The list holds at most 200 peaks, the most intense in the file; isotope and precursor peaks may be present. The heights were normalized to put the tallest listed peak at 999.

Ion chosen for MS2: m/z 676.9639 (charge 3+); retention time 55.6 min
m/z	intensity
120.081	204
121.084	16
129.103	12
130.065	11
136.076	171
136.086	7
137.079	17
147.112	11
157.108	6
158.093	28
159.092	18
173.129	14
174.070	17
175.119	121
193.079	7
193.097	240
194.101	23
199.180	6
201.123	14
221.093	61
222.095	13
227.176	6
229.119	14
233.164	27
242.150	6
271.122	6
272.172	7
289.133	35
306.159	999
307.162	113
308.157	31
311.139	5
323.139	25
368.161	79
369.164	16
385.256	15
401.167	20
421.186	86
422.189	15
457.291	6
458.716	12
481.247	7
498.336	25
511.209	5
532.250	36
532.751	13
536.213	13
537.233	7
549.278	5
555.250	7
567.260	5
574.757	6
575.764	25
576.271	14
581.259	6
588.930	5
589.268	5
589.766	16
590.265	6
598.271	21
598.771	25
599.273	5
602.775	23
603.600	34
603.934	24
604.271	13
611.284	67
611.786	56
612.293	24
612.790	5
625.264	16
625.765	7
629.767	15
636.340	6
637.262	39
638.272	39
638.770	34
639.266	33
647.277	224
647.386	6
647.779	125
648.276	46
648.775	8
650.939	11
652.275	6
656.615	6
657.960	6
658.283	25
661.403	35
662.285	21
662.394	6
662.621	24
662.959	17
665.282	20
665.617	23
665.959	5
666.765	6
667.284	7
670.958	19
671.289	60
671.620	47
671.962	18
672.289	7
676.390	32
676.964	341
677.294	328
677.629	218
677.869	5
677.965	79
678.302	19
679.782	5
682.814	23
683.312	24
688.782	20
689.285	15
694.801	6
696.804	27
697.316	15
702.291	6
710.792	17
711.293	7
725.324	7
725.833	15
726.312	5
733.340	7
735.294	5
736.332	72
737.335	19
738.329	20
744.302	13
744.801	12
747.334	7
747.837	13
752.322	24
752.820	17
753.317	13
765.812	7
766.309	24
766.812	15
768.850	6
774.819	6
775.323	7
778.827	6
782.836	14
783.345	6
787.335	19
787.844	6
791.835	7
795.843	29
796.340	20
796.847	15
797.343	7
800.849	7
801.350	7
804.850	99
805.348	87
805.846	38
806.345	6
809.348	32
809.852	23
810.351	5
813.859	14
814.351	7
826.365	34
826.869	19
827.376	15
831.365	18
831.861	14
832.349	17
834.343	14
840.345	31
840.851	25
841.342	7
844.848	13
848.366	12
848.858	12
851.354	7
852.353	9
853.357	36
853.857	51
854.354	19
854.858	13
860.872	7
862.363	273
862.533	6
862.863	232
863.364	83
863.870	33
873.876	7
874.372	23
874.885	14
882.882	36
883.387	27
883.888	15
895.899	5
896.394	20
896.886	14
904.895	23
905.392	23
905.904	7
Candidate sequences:
1) GYFIQPTVFSDVTDDMR with a potassium ion in place of a proton (+37.956 Da); the site is not settled (90%)
Protein: Aldehyde dehydrogenase 1A1 (ALDH1A1, P48644)
Location: 379-395
Protein's organism: Bos taurus
Matched peaks:
120.081 imm F
121.084 imm F 13C
136.076 imm Y
137.079 imm Y 13C
157.108 y1-H2O
158.093 y1-NH3
173.129 internal TV-CO
175.119 y1
193.097 a2
194.101 a2 13C
201.123 internal TV
221.093 b2
222.095 b2 13C
242.150 internal IQ
289.133 y2-NH3
306.159 y2
307.162 y2 13C
311.139 internal YF
368.161 b3
369.164 b3 13C
421.186 y3
422.189 y3 13C
481.247 b4
536.213 y4
603.600 y15+++
603.934 y15+++ 13C
604.271 y15+++ 13C2
637.262 y5
657.960 y16+++
670.958 parent-H2O+++
671.289 parent-NH3+++
671.620 parent-NH3+++ 13C
676.964 parent+++
677.294 parent+++ 13C
677.629 parent+++ 13C2
677.965 parent+++ 13C3
710.792 y12++
711.293 y12++ 13C
736.332 y6
737.335 y6 13C
765.812 y13-H2O++
766.309 y13-NH3++
766.812 y13-NH3++ 13C
774.819 y13++
775.323 y13++ 13C
831.365 y14++
831.861 y14++ 13C
895.899 y15-H2O++
896.394 y15-NH3++
904.895 y15++
905.392 y15++ 13C

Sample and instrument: The sample was obtained from Bos taurus. Recorded for this sample: material: lens cortex (laser capture microdissected). Protein cleavage by trypsin. Acquired on Q Exactive Plus with HCD.